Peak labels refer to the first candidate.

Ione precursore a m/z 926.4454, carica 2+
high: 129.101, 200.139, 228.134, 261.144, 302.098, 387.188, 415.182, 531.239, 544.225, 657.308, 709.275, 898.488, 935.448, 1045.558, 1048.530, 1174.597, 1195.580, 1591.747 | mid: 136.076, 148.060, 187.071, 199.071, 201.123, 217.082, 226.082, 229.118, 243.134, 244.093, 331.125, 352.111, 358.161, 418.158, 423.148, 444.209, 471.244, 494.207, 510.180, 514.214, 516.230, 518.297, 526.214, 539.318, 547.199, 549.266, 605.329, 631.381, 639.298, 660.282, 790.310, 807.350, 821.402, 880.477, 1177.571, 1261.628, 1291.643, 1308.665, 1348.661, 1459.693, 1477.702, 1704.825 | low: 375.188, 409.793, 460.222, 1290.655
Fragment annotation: 148.060 y1 +E | 261.144 y2 +I | 375.188 y3 +N | 1195.580 y10 | 1308.665 y11 +I | 187.071 b2 +AD | 302.098 b3 +D | 415.182 b4 +L | 544.225 b5 +E | 657.308 b6 +I | 898.488 b8 +KL | 1045.558 b9 +F | 1174.597 b10 +E | 1261.628 b11 +S | 1348.661 b12 +S | 1477.702 b13 +E | 1591.747 b14 +N | 1704.825 b15 +I | 243.134 y2-H2O | 358.161 y3-NH3 | 660.282 y6-H2O | 790.310 y7-NH3 | 1177.571 y10-H2O | 1290.655 y11-H2O | 1291.643 y11-NH3 | 526.214 b5-H2O | 639.298 b6-H2O | 880.477 b8-H2O | 1459.693 b13-H2O | 387.188 a4 | 516.230 a5 | 199.071 internal ES-H2O | 200.139 internal NI-CO | 201.123 internal DL-CO | 217.082 internal ES | 226.082 internal EN-H2O | 228.134 internal NI | 229.118 internal DL | 244.093 internal EN | 331.125 internal SEN | 418.158 internal SSEN | 444.209 internal SENI | 471.244 internal DLEI | 518.297 internal KLFE
Best match: ADDLEIKLFESSENIE (prob. 99%)
Formula: C80H126N18O32 | Intensity explained: 74% | Precursor neutral mass: 1850.876 Da

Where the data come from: The study covers Homo sapiens and Human immunodeficiency virus 1. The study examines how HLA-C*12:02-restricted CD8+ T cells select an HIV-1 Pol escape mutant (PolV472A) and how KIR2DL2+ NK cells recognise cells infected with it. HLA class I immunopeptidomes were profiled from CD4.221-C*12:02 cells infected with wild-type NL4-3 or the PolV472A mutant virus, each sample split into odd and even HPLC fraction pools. Sample conditions: strain: CD4.221-C*12:02; material: B lymphoblastoid cells; treatment: HIV-1 NL4-3 PolV472A infection; genotype: virus Pol V472A mutant; time: 3 days post infection; extract: HLA class I peptides (W6/32 immunoprecipitation); fraction: even fraction pool. Enzyme: none (no digestion step). MS/MS acquired on Q Exactive HF.